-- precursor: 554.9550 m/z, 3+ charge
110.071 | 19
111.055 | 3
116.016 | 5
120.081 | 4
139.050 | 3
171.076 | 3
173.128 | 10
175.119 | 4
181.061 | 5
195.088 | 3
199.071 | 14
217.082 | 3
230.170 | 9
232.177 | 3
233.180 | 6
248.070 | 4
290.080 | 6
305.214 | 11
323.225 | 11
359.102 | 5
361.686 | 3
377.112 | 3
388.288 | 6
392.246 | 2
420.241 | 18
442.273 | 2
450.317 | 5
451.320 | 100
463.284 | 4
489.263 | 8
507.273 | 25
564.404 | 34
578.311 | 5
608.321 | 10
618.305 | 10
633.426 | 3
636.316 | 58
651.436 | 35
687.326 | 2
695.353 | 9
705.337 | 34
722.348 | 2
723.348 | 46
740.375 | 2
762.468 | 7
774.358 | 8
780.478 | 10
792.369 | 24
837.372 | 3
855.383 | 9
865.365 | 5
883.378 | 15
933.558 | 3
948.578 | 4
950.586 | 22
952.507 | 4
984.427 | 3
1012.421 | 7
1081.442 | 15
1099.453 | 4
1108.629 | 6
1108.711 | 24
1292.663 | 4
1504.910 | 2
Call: [TMTpro]-DSESC[Carbamidomethyl]ESLK[TMTpro] 99%
Molecular formula: C56[13C]14H117N13[15N]4O26S
Mass error: +0.3 ppm
Share of listed intensity explained: 69%
Cleavages seen: 8 of 8
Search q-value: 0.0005
From protein: Phospholipid phosphatase-related protein type 4 (Plppr4, Q7TMB7)
Observed mass: 1661.843 Da
Order not fixed by the main ion series: none
Fragment ions:
SE-18 internal	199.071
SE internal	217.082
SC[Carbamidomethyl] internal	248.070
C[Carbamidomethyl]E internal	290.080
cleaved tag	305.214
ESC[Carbamidomethyl]-18 internal	359.102
ESC[Carbamidomethyl] internal	377.112
a1	392.246
b1	420.241
y1	451.320
b2-18	489.263
b2	507.273
y2	564.404
a3	608.321
b3-18	618.305
y3-18	633.426
b3	636.316
y3	651.436
a4	695.353
b4-18	705.337
b4	723.348
y4-18	762.468
y4	780.478
a5	855.383
b5-18	865.365
b5	883.378
a6	984.427
b6	1012.421
b7-18	1081.442
b7	1099.453

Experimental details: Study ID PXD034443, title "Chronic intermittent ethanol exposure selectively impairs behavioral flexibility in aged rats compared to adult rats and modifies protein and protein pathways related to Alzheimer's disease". Taxon: Rattus norvegicus. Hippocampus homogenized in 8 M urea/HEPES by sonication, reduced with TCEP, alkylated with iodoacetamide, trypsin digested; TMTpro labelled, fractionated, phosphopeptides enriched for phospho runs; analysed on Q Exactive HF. Conditions of this sample: material: hippocampus; time: aged (70 weeks old at start); tmt mix: ethanol gavage and water gavage rats; fraction: 14. Proteins were digested with trypsin. Instrument of acquisition: Q Exactive HF.